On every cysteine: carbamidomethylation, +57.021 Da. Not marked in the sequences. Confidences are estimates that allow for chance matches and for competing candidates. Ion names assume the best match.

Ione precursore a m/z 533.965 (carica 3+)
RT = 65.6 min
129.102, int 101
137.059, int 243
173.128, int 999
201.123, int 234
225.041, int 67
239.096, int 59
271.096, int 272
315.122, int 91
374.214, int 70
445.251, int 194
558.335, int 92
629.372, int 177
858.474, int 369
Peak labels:
y3 +QAR	374.214
y4 +A	445.251
y5 +L	558.335
y6 +A	629.372
y8 +TQ	858.474
b2 +SI	201.123
a2	173.128
Peptide call: SIEVAK[+114.0429]TQALAQAR (confidence 0.90)
PTMs: a diglycine remnant of ubiquitin on K6
Explained intensity: 72%
Bond coverage: 6 of 13
Protein match: E3 ubiquitin-protein ligase TRIM65 (TRIM65, Q6PJ69)
Organism: Homo sapiens
Precursor neutral mass: 1598.873 Da

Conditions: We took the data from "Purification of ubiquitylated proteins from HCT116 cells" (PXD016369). The origin of the sample is Homo sapiens. Conditions of this sample: strain: HCT116; material: cells; health: colon carcinoma; treatment: untreated; dose: 0 M; time: 0 min; extract: di-Gly peptide enrichment of TUBE-captured ubiquitylated proteins. Proteins were digested with trypsin. Acquisition instrument: Q Exactive.